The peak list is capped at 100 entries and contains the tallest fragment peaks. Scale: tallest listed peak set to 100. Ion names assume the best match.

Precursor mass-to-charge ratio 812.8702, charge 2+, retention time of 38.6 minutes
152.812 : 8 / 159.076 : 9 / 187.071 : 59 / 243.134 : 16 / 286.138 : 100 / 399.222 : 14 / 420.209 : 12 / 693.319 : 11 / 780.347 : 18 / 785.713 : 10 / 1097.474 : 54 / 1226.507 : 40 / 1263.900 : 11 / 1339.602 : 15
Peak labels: [(420.209, "y4"), (693.319, "y6 +SW"), (780.347, "y7 +S"), (1097.474, "y10 +SET"), (1226.507, "y11 +E"), (1339.602, "y12 +I"), (187.071, "b2 +DA"), (286.138, "b3 +V"), (399.222, "b4 +I"), (159.076, "a2"), (243.134, "int(IE)")]
Peptide call: DAVIESETSSWDASK
Conf.: 99%
Modified residues: none
Precursor error: -0.3 ppm
Share of listed intensity explained: 92%
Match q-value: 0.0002
Protein's organism: Xenopus laevis
Observed mass: 1623.726 Da

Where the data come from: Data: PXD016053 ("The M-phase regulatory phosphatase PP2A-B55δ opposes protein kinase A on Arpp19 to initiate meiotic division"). The sample material stems from Xenopus laevis. Protein cleavage by trypsin. The peptides were measured on Q Exactive Plus.